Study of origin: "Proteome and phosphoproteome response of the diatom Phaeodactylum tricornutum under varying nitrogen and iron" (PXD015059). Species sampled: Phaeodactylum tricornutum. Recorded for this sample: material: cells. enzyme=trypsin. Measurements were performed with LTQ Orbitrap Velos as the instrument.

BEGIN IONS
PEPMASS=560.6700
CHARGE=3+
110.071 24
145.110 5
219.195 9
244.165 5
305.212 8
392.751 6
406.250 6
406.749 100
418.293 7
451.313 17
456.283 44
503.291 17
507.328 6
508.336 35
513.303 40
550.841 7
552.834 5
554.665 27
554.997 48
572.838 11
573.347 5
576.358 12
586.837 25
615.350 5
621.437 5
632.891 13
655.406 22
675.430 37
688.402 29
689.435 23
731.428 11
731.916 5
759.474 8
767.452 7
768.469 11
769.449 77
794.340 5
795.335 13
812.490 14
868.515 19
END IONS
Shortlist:
1) (+304.21)-TGIVHVNFGK(+304.21): 0.99
Formula: C63[13C]14H126N20[15N]2O19; Calculated monoisotopic mass: 1678.9980 Da; Precursor mass error: -5.8 ppm; Matched intensity: 74%; Source protein: Large ribosomal subunit protein uL1c (rpl1, A0T0C1); Species: Phaeodactylum tricornutum
Peak annotations: 451.31 -> y1; 508.34 -> y2; 655.41 -> y3; 769.45 -> y4; 868.52 -> y5; 503.29 -> y6++; 576.36 -> b3; 675.43 -> b4; 812.49 -> b5; 406.75 -> b5++; 456.28 -> b6++; 513.30 -> b7++; 586.84 -> b8++; 615.35 -> b9++; 554.67 -> precursor-H2O+++; 555.00 -> precursor-NH3+++; 110.07 -> Imm-H; 305.21 -> intact tag